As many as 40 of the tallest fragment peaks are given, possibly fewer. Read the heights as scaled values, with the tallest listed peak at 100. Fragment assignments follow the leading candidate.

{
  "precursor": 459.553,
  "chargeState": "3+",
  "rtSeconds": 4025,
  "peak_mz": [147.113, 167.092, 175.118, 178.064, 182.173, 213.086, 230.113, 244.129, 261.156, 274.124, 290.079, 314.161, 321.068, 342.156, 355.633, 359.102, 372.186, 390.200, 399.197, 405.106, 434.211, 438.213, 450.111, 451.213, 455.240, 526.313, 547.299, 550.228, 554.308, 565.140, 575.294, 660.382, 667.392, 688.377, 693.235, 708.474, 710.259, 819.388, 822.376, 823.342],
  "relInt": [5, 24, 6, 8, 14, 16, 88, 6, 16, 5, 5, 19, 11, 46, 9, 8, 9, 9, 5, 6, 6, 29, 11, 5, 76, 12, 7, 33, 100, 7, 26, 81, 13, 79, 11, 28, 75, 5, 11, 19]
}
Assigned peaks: 147.113 [y1 +K], 261.156 [y2 +N], 390.200 [y3 +E], 550.228 [y4 +C(cam)], 710.259 [y5 +C(cam)], 355.633 [y5 2+], 823.342 [y6 +I], 342.156 [b2 +H(cam)F], 455.240 [b3 +L], 554.308 [b4 +V], 667.392 [b5 +I], 244.129 [y2-NH3], 372.186 [y3-H2O], 693.235 [y5-NH3], 167.092 [a1], 314.161 [a2], 526.313 [a4], 274.124 [int. IC(cam)], 290.079 [int. C(cam)E], 321.068 [int. C(cam)C(cam)], 450.111 [int. C(cam)C(cam)E]
Top hit: H(cam)FLVIC(cam)C(cam)ENK
Probability correct: 35%
Next best: (cam)-HFLVIC(cam)C(cam)ENK (35%); none of these (30%)
Too few site-determining ions to place the modification firmly.
Precursor neutral mass: 1375.637 Da

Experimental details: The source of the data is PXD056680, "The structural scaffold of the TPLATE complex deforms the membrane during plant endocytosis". Organism of origin: Arabidopsis thaliana. Enzyme used for proteolysis: trypsin.